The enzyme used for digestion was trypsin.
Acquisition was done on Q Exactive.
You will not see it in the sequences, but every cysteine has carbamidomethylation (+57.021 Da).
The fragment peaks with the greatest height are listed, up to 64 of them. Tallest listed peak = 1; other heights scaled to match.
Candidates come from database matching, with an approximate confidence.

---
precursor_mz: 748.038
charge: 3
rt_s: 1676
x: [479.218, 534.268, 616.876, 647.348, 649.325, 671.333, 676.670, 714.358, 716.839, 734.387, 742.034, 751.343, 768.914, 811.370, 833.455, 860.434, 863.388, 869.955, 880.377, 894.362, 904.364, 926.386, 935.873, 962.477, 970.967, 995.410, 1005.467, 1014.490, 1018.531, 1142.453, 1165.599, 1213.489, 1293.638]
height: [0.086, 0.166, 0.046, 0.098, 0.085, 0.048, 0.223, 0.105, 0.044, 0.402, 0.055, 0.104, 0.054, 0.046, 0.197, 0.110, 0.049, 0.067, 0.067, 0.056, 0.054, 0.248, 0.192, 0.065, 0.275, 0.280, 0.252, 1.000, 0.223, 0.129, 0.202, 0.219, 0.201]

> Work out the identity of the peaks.
534.27 -> y(5), 647.35 -> y(6), 734.39 -> y(7), 833.46 -> y(8), 1018.53 -> y(10), 1165.60 -> y(11), 768.91 -> y(14)^2, 869.96 -> y(16)^2, 970.97 -> y(18)^2, 1014.49 -> y(19)^2, 714.36 -> y(20)^3, 1005.47 -> y(19)-18^2, 742.03 -> p-18^3

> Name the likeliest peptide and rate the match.
TLSSDSDKDKFGQVSISNASR
Match confidence: almost certain, 99%
Also possible: nothing close